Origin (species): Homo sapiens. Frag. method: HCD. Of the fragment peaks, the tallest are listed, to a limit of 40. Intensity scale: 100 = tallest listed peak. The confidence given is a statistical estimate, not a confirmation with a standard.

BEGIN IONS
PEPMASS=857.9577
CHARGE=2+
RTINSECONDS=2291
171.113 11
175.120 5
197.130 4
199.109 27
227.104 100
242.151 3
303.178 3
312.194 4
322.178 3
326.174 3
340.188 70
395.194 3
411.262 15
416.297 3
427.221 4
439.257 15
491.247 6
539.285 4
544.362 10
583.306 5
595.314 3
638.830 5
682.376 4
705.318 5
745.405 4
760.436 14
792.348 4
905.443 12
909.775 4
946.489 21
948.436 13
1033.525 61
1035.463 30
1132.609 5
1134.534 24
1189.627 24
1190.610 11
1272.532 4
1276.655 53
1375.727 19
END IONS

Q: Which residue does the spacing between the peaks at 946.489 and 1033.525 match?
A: Between the peaks lies a gap of 87.036, matching serine (S), for which the residue mass is 87.032.

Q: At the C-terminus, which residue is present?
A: R, that is, arginine.

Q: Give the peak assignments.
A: y1 +R = 175.120, y3 +KL = 416.297, y4 +Q = 544.362, y6 +SE = 760.436, y8 +GE = 946.489, y9 +S = 1033.525, y10 +V = 1132.609, y11 +G = 1189.627, y11++ = 595.314, y12 +S = 1276.655, y12++ = 638.830, y13 +V = 1375.727, b2 +PE = 227.104, b3 +I = 340.188, b4 +V = 439.257, b6 +SG = 583.306, b7 +V = 682.376, b3-H2O = 322.178, a2 = 199.109, a3 = 312.194, a4 = 411.262

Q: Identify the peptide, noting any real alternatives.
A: PEIVSGVSGESEQKLR
P(correct): 99%

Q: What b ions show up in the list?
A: b2, b3, b4, b6 and b7.

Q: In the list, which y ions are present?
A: y1, y3, y4, y6, y8, y9, y10, y11, y12 and y13.

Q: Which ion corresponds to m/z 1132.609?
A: The peak at m/z 1132.609 is y10: the last 10 residues (VSGESEQKLR), charge 1+.